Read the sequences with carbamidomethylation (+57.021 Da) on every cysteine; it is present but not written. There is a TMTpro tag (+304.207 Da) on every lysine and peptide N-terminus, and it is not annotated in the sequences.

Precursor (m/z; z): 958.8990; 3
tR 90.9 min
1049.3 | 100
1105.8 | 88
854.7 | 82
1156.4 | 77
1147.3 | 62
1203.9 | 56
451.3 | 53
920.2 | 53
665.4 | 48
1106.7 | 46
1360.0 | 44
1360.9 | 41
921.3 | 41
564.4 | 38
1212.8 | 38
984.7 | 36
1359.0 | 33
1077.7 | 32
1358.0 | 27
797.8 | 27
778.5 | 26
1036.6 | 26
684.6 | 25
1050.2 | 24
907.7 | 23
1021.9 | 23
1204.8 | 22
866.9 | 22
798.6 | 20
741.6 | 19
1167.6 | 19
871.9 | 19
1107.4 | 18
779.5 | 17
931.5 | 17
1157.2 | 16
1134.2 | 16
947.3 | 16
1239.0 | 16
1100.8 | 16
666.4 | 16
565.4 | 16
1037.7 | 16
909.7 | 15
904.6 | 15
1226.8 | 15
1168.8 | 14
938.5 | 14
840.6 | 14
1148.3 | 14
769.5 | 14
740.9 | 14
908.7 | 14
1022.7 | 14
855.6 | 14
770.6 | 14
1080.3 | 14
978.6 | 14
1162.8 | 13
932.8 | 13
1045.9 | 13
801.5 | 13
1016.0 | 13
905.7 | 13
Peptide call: LQKPYEINLMEELTLK
Posterior probability: 99%
Elemental formula: C113[13C]21H223N23[15N]6O36S
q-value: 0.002
Measured neutral mass: 2873.675 Da
Cleavage: one end was not made by the enzyme
Interpreted peaks: y1 = 451.3, y2 = 564.4, y2 13C = 565.4, y3 = 665.4, y3 13C = 666.4, b6++ = 684.6, y4 = 778.5, b9++ = 854.7, y5 = 907.7, y5 13C = 908.7, b10++ = 920.2, b3 = 978.6, b11++ = 984.7, y6 = 1036.6, y6 13C = 1037.7, b12++ = 1049.3, b13++ = 1105.8, b14-H2O++ = 1147.3, b14++ = 1156.4, y7 = 1167.6, y7 13C = 1168.8, b15-H2O++ = 1203.9, b15++ = 1212.8

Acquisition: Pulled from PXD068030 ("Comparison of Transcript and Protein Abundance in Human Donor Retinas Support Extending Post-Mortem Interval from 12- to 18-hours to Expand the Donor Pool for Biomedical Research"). organism=Homo sapiens. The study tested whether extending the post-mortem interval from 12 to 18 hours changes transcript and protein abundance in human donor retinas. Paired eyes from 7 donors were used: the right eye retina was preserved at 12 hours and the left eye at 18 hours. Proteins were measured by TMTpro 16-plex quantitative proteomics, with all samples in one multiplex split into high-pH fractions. The sample: material: retina (macular punch inferior to fovea); mixed in multiplex: post-mortem interval 12 h and 18 h, 7 donors; fraction: high pH fraction 33% acetonitrile. Enzyme: trypsin. Instrument: Orbitrap Eclipse (fragmentation by CID). Fragment masses are of low resolution, good to about 0.5 m/z.